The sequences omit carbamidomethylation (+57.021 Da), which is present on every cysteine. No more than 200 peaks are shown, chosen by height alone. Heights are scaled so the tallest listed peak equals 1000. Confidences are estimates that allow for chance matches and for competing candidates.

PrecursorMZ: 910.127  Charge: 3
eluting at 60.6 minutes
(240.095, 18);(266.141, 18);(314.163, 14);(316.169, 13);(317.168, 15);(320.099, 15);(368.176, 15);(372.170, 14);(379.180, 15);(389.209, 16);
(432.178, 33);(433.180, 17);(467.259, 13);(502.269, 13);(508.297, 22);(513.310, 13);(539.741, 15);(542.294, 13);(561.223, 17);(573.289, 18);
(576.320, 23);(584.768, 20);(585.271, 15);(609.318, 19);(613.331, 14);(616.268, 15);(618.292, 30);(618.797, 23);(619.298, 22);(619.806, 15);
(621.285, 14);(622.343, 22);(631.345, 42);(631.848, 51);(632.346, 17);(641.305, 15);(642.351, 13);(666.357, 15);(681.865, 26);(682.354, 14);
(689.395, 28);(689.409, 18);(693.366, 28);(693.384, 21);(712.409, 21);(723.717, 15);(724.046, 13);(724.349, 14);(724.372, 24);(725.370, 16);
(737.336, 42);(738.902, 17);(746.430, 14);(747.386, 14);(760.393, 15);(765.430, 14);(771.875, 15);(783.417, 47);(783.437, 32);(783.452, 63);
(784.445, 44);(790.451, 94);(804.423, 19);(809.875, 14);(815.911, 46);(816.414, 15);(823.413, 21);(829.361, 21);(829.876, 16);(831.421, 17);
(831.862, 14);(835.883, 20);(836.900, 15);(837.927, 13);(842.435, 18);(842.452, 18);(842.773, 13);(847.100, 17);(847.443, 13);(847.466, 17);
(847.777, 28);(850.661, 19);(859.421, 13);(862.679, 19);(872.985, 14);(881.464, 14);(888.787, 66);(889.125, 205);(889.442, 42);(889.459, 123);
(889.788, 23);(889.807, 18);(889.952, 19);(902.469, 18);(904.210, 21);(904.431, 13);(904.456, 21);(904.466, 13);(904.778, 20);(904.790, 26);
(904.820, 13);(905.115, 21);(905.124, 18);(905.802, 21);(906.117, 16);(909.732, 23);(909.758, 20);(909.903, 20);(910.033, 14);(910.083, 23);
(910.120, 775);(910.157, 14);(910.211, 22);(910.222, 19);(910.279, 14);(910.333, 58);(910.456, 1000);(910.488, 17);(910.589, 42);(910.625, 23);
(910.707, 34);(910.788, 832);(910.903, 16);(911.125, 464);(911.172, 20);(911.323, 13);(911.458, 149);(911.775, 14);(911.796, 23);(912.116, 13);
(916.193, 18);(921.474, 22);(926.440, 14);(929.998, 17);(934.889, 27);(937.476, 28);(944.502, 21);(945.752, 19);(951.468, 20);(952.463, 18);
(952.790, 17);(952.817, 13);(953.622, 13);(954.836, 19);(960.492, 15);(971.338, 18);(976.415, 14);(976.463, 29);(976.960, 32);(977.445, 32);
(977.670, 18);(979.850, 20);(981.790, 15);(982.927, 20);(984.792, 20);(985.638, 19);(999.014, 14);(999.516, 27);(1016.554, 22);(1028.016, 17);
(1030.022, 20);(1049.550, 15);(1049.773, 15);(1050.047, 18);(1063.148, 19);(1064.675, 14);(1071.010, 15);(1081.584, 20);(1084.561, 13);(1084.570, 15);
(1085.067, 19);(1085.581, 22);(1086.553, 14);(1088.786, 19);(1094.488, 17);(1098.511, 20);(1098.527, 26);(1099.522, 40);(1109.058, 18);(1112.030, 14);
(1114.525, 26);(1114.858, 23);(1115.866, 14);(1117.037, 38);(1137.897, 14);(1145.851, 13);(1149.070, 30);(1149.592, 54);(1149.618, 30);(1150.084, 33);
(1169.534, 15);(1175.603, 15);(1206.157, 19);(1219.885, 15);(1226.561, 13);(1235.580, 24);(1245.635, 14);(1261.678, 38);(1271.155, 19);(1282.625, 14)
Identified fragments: 910.120 -> precursor³⁺; 889.125 -> precursor-CH4SO³⁺+i; 889.459 -> precursor-CH4SO³⁺+2i; 888.787 -> precursor-CH4SO³⁺; 815.911 -> b14²⁺; 889.442 -> b15²⁺; 432.178 -> b3; 1149.070 -> y20²⁺; 618.292 -> y10²⁺; 693.366 -> y6; 904.790 -> precursor-NH3³⁺+i; 1098.527 -> y9; 724.372 -> y12²⁺; 1235.580 -> y10; 618.797 -> y10²⁺+i; 889.788 -> precursor-CH4SO³⁺+3i; 508.297 -> y4; 921.474 -> y16-NH3²⁺; 619.298 -> y10²⁺+2i; 904.456 -> precursor-NH3³⁺; 584.768 -> b10²⁺; 951.468 -> y8; 1085.067 -> y19²⁺+i; 905.124 -> precursor-NH3³⁺+2i; 952.463 -> y8+i; 847.100 -> y22³⁺; 433.180 -> b3+i; 929.998 -> y16²⁺; 561.223 -> b4; 641.305 -> b11²⁺; 619.806 -> y10²⁺+3i; 816.414 -> b14²⁺+i; 585.271 -> b10²⁺+i; 872.985 -> y15²⁺; 747.386 -> b13²⁺; 1084.561 -> y19²⁺
Candidate sequences:
  [Acetyl]-M[Oxidation]EIEATHNAILLVHFEEGQFVSR | very likely
Modified residues: acetylation on the N-terminus and oxidation on M1; Elemental formula: C121H186N32O38S; Theoretical neutral mass: 2727.3327 Da; Share of listed intensity explained: 25%; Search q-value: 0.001; Protein match: Response regulator (NEF87_001210, A0ABY6HN35); Residues: 1-23; Species: Candidatus Lokiarchaeum; Order not shown by the fragments: E2-I3, A5-H7, A9-I10, L12-V13, G18-Q19, F20-R23

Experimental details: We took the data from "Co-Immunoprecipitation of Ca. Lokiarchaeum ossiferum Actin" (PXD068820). The sample is from Candidatus Lokiarchaeum ossiferum. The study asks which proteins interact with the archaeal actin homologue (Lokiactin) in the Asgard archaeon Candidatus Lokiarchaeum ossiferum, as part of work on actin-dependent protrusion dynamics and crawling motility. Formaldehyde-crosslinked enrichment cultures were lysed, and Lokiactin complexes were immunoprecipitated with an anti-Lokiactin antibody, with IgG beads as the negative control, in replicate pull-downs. Proteolysis: trypsin. The data come from timsTOF HT.